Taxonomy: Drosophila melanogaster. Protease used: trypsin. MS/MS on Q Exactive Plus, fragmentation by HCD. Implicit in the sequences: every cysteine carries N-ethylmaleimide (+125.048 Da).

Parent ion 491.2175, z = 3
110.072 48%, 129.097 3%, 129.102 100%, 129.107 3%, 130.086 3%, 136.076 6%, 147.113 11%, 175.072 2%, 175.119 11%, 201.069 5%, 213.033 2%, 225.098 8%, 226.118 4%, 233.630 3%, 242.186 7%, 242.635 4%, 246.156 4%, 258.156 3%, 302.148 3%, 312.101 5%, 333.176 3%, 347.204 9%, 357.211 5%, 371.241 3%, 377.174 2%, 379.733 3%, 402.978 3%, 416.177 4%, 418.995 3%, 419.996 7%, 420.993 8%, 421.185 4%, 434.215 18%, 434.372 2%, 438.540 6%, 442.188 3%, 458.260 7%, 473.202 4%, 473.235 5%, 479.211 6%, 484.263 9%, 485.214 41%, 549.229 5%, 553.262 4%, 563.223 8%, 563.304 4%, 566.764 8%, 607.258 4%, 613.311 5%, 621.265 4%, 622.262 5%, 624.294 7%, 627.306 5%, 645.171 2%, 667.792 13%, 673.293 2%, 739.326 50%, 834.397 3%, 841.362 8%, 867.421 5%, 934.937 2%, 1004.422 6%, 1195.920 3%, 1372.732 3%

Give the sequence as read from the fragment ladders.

Precursor: m/z 491.2175; charge: 3+; neutral mass: 1470.631 Da.

y fragments, read from the C-terminus, starting with one water and one proton (19.018):
y1 175.119: +156.101 = R
y2 246.156: +71.037 = A
y3 347.204: +101.048 = T
y4 484.263: +137.059 = H
y5 613.311: +129.048 = E
y6 841.362: +228.051 = C(+125.05)
y7 1004.422: +163.060 = Y
From the final y ion to the full peptide (MH+): 467.22 = an open gap

Combined: (467.22 Da)YCEHTAR. These steps give only the mass of each gap.

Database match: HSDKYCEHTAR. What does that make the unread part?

- HSDK: calculated 467.213, observed 467.22
The whole peptide comes to 1470.631 Da, against 1470.631 measured.

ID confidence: high
Peak identities:
110.072  H immonium
136.076  Y immonium
175.119  y1
225.098  b2
233.630  y4-H2O++
242.635  y4++
246.156  y2
347.204  y3
421.185  y6++
484.263  y4
485.214  precursor-H2O+++
563.223  b8++
566.764  y8++
613.311  y5
667.792  y10++
841.362  y6
1004.422  y7